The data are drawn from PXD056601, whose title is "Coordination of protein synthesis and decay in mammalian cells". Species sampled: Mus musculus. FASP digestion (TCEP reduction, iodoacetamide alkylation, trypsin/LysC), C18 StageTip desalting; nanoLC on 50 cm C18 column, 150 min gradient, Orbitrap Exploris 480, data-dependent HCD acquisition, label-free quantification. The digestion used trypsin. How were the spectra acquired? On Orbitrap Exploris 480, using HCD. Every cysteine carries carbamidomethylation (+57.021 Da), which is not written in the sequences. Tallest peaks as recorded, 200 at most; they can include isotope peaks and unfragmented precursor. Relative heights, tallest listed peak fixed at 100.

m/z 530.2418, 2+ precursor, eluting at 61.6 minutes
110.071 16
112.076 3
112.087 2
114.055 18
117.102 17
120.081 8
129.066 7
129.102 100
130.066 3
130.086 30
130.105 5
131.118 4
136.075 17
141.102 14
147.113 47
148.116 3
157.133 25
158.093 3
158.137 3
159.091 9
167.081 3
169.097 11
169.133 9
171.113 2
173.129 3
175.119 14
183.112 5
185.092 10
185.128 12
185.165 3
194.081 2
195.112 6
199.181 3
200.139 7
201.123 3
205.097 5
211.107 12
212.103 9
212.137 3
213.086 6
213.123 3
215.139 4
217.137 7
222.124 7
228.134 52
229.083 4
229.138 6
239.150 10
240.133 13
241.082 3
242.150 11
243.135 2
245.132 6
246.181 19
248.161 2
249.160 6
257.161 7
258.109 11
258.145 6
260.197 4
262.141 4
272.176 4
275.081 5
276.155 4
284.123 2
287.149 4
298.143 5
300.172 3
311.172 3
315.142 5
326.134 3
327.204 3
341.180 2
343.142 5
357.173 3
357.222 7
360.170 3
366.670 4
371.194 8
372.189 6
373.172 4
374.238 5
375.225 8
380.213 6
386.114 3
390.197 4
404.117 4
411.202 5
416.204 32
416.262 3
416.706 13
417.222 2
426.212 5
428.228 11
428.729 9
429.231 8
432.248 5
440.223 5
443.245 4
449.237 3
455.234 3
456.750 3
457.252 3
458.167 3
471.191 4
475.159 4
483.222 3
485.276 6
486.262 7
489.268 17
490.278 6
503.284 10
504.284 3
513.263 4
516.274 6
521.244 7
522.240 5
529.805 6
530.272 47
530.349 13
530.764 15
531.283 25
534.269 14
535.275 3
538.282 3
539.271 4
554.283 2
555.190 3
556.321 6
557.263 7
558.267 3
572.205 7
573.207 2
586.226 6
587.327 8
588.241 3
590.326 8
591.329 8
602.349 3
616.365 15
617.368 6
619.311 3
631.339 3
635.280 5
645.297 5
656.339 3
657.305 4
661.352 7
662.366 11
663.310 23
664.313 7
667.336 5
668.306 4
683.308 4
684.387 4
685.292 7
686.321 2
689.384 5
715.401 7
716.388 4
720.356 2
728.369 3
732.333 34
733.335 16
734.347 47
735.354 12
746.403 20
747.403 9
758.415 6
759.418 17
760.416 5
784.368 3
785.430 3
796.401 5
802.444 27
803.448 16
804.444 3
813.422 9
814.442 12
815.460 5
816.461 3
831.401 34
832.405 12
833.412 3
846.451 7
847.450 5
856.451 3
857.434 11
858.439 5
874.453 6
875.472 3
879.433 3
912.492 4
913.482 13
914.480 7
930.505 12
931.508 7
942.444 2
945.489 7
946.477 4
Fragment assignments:
147.113  y1
260.197  y2
374.238  y3
534.269  y4
663.310  y5
734.347  y6
831.401  y7
416.204  y7++
114.055  b1
229.083  b2
326.134  b3
129.102  y1-H2O
130.086  y1-NH3
645.297  y5-H2O
284.123  internal-DPA
458.167  internal-PAEC
475.159  internal-AECN
685.292  internal-PAECNI
130.105  y1-H2O isotope
148.116  y1 isotope
416.706  y7++ isotope
535.275  y4 isotope
664.313  y5 isotope
735.354  y6 isotope
832.405  y7 isotope
833.412  y7 2nd isotope
Top hit: [Acetyl]-ADPAECNIK
ID confidence: confident, 99%
Other possibilities: none close
Modified residues: acetylation on the N-terminus
Formula: C43H70N12O17S
Monoisotopic mass: 1058.4703 Da
Precursor mass error: -1.1 ppm
Explained intensity: 26%
Bonds covered: 8 of 8
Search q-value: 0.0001
Source protein: Kinesin-1 heavy chain (Kif5b, Q61768)
Position in protein: 2-10
Stretches of unproven order: none
Probable second peptide in the scan: KQWLQEVK/2 at m/z 529.80, with y2 246.181, b2 257.161, y3 375.225, y4 503.284, b4 556.321, y5 616.365, y6 802.444, b6 813.422, b7 912.492, y7 930.505